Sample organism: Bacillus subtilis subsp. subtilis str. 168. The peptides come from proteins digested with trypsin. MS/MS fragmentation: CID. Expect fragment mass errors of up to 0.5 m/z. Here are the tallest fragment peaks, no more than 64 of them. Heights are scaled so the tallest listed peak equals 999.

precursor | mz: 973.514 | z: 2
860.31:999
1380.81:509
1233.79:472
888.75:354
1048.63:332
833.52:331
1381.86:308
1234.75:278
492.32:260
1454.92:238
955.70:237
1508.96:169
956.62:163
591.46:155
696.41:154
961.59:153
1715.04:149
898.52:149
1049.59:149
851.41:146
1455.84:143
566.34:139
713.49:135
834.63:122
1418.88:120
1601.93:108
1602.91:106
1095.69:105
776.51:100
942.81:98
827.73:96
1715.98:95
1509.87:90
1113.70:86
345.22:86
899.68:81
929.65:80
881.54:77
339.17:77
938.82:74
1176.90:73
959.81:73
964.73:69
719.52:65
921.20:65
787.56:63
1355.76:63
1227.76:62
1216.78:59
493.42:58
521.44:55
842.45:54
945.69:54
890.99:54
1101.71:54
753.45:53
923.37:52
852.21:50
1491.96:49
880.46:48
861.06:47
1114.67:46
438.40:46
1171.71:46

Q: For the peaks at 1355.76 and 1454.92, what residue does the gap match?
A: The peaks are 99.16 apart, matching valine (V) with residue mass 99.07.

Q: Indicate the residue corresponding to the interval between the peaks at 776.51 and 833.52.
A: That is a gap of 57.01, so it matches glycine (G) (residue mass 57.02).

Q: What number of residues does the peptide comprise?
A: 18 residues.

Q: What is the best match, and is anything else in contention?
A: (+57.02)-LGPLQFGQSQGGQVFLGR
Probability: 85%
Next best: none of these - 15%

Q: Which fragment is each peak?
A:
345.22 y3
438.40 b4
492.32 y4
493.42 y4 13C
566.34 b5
591.46 y5
696.41 b6-NH3
713.49 b6
719.52 y6
753.45 b7-NH3
776.51 y7
833.52 y8
834.63 y8 13C
860.31 y16^2
880.46 b8-H2O
881.54 b8-NH3
888.75 y17^2
898.52 b8
899.68 b8 13C
961.59 y9
964.73 parent-H2O^2
1048.63 y10
1049.59 y10 13C
1095.69 b10-H2O
1113.70 b10
1114.67 b10 13C
1216.78 y12-NH3
1227.76 b12
1233.79 y12
1234.75 y12 13C
1355.76 b13
1380.81 y13
1381.86 y13 13C
1454.92 b14
1455.84 b14 13C
1491.96 y14-NH3
1508.96 y14
1509.87 y14 13C
1601.93 b15
1602.91 b15 13C
1715.04 b16
1715.98 b16 13C

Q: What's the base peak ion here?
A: Ion y16^2 is the peak at m/z 860.31: the last 16 residues (PLQFGQSQGGQVFLGR), charge 2+.